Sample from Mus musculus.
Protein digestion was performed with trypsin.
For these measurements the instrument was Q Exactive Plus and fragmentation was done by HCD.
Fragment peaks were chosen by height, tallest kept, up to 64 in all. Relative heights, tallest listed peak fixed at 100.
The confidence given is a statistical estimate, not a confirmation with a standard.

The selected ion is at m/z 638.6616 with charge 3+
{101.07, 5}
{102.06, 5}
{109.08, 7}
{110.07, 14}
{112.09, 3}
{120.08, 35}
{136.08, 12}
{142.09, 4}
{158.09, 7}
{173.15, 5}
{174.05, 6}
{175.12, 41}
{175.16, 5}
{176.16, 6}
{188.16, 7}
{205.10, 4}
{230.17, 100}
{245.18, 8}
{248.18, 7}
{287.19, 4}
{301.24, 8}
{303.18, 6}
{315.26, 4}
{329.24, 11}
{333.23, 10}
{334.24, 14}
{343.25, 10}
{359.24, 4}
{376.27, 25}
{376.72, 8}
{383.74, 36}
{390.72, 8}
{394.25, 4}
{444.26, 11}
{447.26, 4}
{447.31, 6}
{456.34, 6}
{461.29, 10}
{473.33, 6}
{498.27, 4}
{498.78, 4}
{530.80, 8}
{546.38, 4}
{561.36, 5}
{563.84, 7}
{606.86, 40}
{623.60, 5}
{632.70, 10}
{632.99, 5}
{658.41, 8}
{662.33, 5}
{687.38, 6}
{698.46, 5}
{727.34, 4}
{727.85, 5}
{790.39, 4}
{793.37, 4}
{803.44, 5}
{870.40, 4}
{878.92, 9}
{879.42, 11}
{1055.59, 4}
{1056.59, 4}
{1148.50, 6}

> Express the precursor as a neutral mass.
1912.963 Da, i.e. (m/z − 1.00728) × 3.

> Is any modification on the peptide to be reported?
Yes. Modification list: a TMT 6/10/11-plex tag on the N-terminus, dioxidation on W3 and a TMT 6/10/11-plex tag on K10.

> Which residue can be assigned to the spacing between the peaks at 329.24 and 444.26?
A residue mass of 115.03, that of aspartate (D), matches the observed gap of 115.02.

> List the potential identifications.
- (+229.16)-VDW(+31.99)QENDFSK(+229.16)R, very likely, 90%

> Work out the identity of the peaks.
[(175.12, "y1"), (383.74, "y4^2"), (498.27, "y6^2"), (793.37, "y10^2"), (329.24, "b1"), (444.26, "b2"), (662.33, "b3"), (790.39, "b4"), (1148.50, "b7"), (158.09, "y1-17"), (727.34, "y9-17^2"), (301.24, "a1"), (632.99, "precursor-17^3"), (101.07, "immonium Q"), (102.06, "immonium E"), (112.09, "immonium R-17"), (120.08, "immonium F"), (230.17, "cleaved tag"), (498.78, "y6^2 M+1"), (727.85, "y9-17^2 M+1")]